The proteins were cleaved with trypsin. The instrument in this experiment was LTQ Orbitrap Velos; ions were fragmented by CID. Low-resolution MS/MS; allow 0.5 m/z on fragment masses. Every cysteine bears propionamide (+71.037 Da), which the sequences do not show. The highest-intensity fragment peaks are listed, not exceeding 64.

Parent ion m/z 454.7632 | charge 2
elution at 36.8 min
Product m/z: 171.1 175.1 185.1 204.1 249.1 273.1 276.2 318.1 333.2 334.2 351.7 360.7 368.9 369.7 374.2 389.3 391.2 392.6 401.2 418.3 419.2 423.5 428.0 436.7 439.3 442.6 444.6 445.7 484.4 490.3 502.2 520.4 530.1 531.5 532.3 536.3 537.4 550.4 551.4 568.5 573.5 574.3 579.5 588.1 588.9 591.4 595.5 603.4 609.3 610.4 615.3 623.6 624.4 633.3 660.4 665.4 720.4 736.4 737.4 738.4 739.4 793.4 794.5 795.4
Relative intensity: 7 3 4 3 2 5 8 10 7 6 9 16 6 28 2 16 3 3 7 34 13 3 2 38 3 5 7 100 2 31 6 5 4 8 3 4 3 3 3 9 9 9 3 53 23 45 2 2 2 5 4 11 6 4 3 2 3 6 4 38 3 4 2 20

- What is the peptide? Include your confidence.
  LGFTTITR, secure

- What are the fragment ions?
  171.1,b2
175.1,y1
276.2,y2
318.1,b3
360.7,y6-H2O++
369.7,y6++
389.3,y3
391.2,a4
401.2,b4-H2O
419.2,b4
445.7,parent-H2O++
490.3,y4
520.4,b5
574.3,y5-NH3
591.4,y5
615.3,b6-H2O
633.3,b6
720.4,y6-H2O
738.4,y6
739.4,y6 iso1
795.4,y7

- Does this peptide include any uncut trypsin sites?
  Zero.

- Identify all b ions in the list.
  b2, b3, b4, b5 and b6.

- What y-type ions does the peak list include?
  y1, y2, y3, y4, y5, y6 and y7.

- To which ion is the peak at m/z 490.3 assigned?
  m/z 490.3 is assigned as y4, that is, the last 4 residues (TITR), charge 1+.